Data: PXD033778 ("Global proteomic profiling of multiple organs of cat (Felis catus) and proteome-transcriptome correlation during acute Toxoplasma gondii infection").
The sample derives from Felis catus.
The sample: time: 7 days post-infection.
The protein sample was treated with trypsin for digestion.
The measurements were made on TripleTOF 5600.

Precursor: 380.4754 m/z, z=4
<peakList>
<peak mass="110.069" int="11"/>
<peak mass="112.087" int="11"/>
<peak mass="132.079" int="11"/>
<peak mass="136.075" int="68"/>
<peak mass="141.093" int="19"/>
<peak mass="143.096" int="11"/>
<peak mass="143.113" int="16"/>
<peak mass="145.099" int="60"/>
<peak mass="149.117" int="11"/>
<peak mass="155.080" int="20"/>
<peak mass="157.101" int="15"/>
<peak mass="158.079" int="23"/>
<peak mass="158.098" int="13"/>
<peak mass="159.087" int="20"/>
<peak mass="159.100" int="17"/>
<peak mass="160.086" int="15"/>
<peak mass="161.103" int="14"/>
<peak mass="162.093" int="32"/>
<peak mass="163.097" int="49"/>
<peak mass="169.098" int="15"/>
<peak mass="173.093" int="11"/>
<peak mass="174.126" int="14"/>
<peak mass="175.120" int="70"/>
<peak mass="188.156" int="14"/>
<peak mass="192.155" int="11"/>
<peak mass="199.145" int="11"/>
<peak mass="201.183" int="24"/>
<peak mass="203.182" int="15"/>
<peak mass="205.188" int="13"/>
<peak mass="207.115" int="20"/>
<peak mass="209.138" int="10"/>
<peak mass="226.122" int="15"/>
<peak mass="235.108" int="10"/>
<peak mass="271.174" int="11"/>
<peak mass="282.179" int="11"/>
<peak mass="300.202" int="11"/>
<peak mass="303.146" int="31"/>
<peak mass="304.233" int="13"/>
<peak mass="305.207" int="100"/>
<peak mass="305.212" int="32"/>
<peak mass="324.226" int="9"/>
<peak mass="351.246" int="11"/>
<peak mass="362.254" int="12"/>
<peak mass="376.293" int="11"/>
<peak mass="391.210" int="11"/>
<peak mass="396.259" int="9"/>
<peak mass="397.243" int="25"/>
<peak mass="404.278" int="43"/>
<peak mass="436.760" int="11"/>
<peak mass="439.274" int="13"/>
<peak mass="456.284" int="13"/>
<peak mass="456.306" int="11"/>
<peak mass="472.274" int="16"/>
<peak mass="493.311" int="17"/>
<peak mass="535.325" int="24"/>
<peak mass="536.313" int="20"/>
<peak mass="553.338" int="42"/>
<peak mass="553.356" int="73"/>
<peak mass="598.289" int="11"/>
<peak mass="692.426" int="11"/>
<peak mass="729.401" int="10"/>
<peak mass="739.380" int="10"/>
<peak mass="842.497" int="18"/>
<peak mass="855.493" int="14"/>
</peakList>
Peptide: (itraq8)-VATAYRPPALR (0.90)
Molecular formula: C62[13C]7H115N20[15N]O17 | Calculated monoisotopic mass: 1517.8985 Da | Precursor error: -17.1 ppm | Explained intensity: 30% | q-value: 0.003 | Precursor neutral mass: 1517.872 Da
Fragment matches:
| m/z | ion |
|---|---|
| 112.09 | Imm-R-NH3 |
| 136.08 | Imm-Y |
| 175.12 | y1 |
| 271.17 | y2-NH3 |
| 282.18 | internal PAL |
| 305.21 | intact tag |
| 376.29 | a1 |
| 404.28 | b1 |
| 436.76 | y7++ |
| 439.27 | y4-NH3 |
| 456.28 | y4 |
| 472.27 | y8++ |
| 536.31 | y5-NH3 |
| 553.34 | y5 |
| 692.43 | y6-NH3 |
| 855.49 | y7-NH3 |